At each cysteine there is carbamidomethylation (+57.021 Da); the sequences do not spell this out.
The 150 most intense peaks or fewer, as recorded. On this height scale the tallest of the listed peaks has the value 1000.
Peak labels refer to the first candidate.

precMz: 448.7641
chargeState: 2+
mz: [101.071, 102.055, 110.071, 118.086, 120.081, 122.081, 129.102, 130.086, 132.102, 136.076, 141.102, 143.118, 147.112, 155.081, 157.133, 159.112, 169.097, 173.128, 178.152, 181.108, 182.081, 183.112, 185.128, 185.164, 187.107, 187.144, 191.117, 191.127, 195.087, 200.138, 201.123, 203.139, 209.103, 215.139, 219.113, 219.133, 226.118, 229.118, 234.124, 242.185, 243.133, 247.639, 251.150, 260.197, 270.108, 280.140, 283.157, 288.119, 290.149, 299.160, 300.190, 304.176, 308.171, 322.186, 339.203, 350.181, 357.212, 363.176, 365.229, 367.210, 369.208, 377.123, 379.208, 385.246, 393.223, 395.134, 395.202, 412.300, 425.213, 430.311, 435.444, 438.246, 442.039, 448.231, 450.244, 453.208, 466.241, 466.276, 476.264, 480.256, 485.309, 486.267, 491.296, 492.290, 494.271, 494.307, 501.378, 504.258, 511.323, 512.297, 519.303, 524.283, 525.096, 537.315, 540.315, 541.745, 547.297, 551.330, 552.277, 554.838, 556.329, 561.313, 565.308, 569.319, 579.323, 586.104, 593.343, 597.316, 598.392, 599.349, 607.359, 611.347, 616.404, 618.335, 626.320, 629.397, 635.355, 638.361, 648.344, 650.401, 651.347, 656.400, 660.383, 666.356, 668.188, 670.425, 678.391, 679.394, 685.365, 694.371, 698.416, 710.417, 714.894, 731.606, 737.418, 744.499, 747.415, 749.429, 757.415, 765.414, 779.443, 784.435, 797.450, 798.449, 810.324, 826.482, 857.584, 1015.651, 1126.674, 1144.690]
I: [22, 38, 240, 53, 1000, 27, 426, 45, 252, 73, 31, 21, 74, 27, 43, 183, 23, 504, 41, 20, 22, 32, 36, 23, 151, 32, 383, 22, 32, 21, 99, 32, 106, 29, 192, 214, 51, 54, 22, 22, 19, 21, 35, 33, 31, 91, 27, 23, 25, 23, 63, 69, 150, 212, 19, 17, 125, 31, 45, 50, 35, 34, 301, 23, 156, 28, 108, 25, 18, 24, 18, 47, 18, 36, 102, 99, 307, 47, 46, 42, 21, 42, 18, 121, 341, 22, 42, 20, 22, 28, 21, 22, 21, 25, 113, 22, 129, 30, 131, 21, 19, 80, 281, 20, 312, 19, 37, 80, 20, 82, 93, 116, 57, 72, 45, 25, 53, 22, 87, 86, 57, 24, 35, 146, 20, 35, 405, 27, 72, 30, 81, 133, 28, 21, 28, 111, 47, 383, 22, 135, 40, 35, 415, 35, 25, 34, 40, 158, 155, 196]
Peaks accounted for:
  132.102 y1
  219.133 y2
  540.315 y5
  611.347 y6
  710.417 y7
  797.450 y8
  187.107 b2
  357.212 b4
  494.271 b5
  247.639 b5++
  565.308 b6
  283.157 b6++
  678.391 b7
  201.123 y2-H2O
  385.246 y4-H2O
  593.343 y6-H2O
  779.443 y8-H2O
  169.097 b2-H2O
  339.203 b4-H2O
  476.264 b5-H2O
  547.297 b6-H2O
  660.383 b7-H2O
  747.415 b8-H2O
  159.112 a2
  466.276 a5
  537.315 a6
  650.401 a7
  280.140 int. AHA
  308.171 int. VAH
  322.186 int. HAL
  379.208 int. VAHA
  393.223 int. AHAL
  395.202 int. SVAH
  110.071 imm(H)
  679.394 b7 M+1
  798.449 y8 M+1
Peptide matches:
1. VSVAHALSL | firm
PTMs: none
Error: +1.0 ppm
Source protein: Protein PBDC1 (PBDC1, Q9BVG4)
Precursor neutral mass: 895.514 Da
Residues the ladder does not order: none

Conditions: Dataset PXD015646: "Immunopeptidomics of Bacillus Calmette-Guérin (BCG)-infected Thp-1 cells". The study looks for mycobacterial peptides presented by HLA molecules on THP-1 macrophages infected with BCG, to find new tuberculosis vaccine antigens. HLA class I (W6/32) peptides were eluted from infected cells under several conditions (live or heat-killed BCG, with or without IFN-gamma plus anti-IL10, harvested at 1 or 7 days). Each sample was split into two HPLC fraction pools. Recorded for this sample: organism: Homo sapiens infected with Mycobacterium bovis BCG; strain: THP-1; material: macrophage-like cells (PMA-differentiated); treatment: infection with BCG-GFP; extract: HLA class I-bound peptides (W6/32 immunoprecipitation); fraction: pooled odd HPLC fractions. The experiment did not involve protease digestion of the sample. Analysis was carried out on Orbitrap Fusion Lumos.